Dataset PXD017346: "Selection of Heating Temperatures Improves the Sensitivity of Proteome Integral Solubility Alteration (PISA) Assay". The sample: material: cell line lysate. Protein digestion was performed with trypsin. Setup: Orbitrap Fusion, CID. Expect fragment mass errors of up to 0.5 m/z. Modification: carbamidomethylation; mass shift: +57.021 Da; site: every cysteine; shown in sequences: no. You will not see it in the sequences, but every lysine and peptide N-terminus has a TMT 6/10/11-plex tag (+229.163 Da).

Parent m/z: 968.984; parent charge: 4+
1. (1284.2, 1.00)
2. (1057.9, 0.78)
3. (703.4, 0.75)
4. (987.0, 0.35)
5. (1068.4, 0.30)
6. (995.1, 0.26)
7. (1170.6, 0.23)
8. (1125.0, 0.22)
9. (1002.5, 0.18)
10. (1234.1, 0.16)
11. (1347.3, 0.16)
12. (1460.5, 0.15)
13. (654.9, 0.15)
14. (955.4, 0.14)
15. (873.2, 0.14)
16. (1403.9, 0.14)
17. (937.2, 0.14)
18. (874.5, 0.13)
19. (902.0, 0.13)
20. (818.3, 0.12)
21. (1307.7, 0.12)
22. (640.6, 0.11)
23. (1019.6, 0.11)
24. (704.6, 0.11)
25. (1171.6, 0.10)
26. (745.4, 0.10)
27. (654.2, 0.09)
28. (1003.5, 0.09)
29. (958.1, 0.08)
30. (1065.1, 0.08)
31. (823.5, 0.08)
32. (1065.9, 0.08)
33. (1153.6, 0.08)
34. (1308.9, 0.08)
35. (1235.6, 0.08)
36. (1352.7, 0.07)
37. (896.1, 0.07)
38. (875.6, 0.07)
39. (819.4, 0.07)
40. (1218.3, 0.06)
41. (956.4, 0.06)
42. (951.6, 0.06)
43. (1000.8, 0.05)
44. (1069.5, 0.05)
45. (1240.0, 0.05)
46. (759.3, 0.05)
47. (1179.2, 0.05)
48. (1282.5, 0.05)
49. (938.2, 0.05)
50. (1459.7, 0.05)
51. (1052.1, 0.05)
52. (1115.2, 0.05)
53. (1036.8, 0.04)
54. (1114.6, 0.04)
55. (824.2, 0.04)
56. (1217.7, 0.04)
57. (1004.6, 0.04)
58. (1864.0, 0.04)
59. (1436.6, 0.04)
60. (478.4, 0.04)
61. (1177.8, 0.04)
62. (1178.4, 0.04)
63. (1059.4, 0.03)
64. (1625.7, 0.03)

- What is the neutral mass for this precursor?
  Subtract 1.00728 from the m/z and multiply the result by 4: 3871.907 Da.

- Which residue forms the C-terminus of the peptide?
  It is arginine (R).

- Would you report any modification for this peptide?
  No, none to report.

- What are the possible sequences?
  LWSEEQPAHPLQVGAVYLGEEELLHDPMGQDR
Estimated confidence: 0.99

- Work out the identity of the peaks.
  - y(8)^2, 478.4
- b(9)^2, 654.2
- y(6), 703.4
- y(6) 13C, 704.6
- b(4), 745.4
- b(11)^2, 759.3
- y(7), 818.3
- y(7) 13C, 819.4
- b(12)^2, 823.5
- b(13)^2, 873.2
- b(15)^2, 937.2
- y(16)^2, 951.6
- y(8), 955.4
- y(8) 13C, 956.4
- y(26)^3, 958.1
- b(16)^2, 987.0
- b(6), 1002.5
- b(6) 13C, 1003.5
- b(25)^3, 1019.6
- b(26)^3, 1057.9
- y(19)^2, 1065.1
- y(9), 1068.4
- y(9) 13C, 1069.5
- y(20)^2, 1114.6
- b(18)^2, 1125.0
- b(8)-17, 1153.6
- b(8), 1170.6
- b(8) 13C, 1171.6
- y(21)^2, 1178.4
- b(20)^2, 1217.7
- y(22)^2, 1235.6
- b(9), 1307.7
- b(9) 13C, 1308.9
- b(24)^2, 1459.7
- y(14), 1625.7

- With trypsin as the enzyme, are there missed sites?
  No missed sites.